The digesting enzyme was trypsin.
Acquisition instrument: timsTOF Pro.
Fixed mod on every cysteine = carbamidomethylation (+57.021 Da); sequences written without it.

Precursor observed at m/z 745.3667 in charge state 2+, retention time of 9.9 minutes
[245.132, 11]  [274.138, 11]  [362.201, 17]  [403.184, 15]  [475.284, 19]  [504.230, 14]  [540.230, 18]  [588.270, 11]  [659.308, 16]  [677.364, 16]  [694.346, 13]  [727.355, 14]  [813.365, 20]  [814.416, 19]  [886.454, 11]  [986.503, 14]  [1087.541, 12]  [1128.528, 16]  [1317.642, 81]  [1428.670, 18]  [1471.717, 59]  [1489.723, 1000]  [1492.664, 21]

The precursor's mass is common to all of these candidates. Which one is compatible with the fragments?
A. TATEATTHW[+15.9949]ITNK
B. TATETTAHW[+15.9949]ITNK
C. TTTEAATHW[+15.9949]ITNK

B; TATETTAHW[+15.9949]ITNK. Matched ions (b and y): 10 for A, 12 for B and 8 for C.

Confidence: 0.90
Ions assigned: 362.201 y3; 475.284 y4; 677.364 y5; 814.416 y6; 986.503 y8; 1087.541 y9; 1317.642 y11; 274.138 b3; 403.184 b4; 504.230 b5; 813.365 b8; 1128.528 b10; 1489.723 prec